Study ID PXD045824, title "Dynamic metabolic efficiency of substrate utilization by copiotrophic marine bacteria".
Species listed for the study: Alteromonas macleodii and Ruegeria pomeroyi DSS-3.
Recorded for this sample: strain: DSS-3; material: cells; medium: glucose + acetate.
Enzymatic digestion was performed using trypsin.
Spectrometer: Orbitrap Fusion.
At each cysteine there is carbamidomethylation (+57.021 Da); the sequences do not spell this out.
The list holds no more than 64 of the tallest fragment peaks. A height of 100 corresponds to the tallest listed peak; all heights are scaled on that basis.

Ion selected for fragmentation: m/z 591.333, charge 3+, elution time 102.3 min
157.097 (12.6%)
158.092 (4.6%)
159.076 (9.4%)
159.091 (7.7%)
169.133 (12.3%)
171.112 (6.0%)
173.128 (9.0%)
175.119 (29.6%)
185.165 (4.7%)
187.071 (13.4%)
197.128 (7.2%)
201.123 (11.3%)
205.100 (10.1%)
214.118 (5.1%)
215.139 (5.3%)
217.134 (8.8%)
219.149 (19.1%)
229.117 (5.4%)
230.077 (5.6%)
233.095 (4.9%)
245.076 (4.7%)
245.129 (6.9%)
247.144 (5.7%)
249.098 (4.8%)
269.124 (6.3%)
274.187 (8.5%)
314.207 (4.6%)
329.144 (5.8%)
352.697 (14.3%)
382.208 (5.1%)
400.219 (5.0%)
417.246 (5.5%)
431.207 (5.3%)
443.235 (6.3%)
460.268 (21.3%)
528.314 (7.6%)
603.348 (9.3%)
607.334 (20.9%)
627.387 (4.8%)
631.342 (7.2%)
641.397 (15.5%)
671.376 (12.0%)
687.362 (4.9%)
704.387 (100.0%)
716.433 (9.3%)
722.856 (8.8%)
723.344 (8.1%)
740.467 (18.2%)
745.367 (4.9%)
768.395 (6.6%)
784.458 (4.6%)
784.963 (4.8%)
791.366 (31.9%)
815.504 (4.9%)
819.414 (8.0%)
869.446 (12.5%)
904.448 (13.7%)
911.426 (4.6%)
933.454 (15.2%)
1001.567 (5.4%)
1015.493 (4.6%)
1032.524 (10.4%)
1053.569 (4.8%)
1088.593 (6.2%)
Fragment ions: 158.092 [y(1)-NH3], 159.091 [immonium W], 175.119 [y(1)], 197.128 [internal-TL-H2O], 214.118 [internal-VN], 215.139 [internal-TL], 217.134 [internal-PF-CO], 230.077 [internal-ND], 245.129 [internal-PF], 274.187 [y(2)], 314.207 [internal-TLV], 329.144 [internal-VND], 352.697 [y(5)++], 400.219 [internal-GQTL], 431.207 [internal-PFW], 443.235 [y(3)-NH3], 460.268 [y(3)], 528.314 [b(5)], 607.334 [y(4)], 641.397 [b(6)], 687.362 [y(5)-NH3], 704.387 [y(5)], 740.467 [b(7)], 819.414 [y(6)], 933.454 [y(7)], 1015.493 [y(8)-NH3], 1032.524 [y(8)]
Candidate peptides:
1. LKGQTLVVNDPFWVR 0.99
PTMs: none | Molecular formula: C83H130N22O21
Further peaks fit a co-eluting peptide: GTRPTYDLIDAASGEVIAEAGKK [z=4] - 159.076 [b(2)], 603.348 [y(6)], 716.433 [y(7)], 791.366 [b(7)], 904.448 [b(8)], 1001.567 [y(10)], 1088.593 [y(11)]